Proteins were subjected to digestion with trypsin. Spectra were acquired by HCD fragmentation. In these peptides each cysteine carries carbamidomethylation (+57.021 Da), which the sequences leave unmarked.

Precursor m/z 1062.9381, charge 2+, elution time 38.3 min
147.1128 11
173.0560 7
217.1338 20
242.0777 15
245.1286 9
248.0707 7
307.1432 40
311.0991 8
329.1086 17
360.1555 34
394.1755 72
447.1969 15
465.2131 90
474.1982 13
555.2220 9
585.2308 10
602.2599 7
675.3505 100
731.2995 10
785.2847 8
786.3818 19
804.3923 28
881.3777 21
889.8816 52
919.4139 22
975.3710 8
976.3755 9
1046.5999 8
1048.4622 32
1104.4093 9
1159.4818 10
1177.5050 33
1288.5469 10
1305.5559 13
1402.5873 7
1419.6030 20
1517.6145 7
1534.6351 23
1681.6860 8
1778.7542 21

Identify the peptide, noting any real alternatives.
DGSSPFDNQEEDEPIASCK [confident, 99%]

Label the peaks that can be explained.
147.1128 -> y1, 173.0560 -> b2, 217.1338 -> int(PF-CO), 242.0777 -> b3-H2O, 245.1286 -> int(PF), 248.0707 -> int(SC), 307.1432 -> y2, 329.1086 -> b4-H2O, 360.1555 -> int(PFD), 394.1755 -> y3, 465.2131 -> y4, 474.1982 -> int(PFDN), 602.2599 -> int(PFDNQ), 675.3505 -> y6, 731.2995 -> int(PFDNQE), 786.3818 -> y7-H2O, 804.3923 -> y7, 889.8816 -> y15++, 919.4139 -> y8, 1048.4622 -> y9, 1177.5050 -> y10, 1288.5469 -> y11-NH3, 1305.5559 -> y11, 1402.5873 -> y12-NH3, 1419.6030 -> y12, 1517.6145 -> y13-NH3, 1534.6351 -> y13, 1778.7542 -> y15

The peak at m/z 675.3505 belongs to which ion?
Ion: y6. m/z: 675.3505. Corresponds to the last 6 residues (PIASCK), charge 1+.

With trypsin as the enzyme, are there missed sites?
No.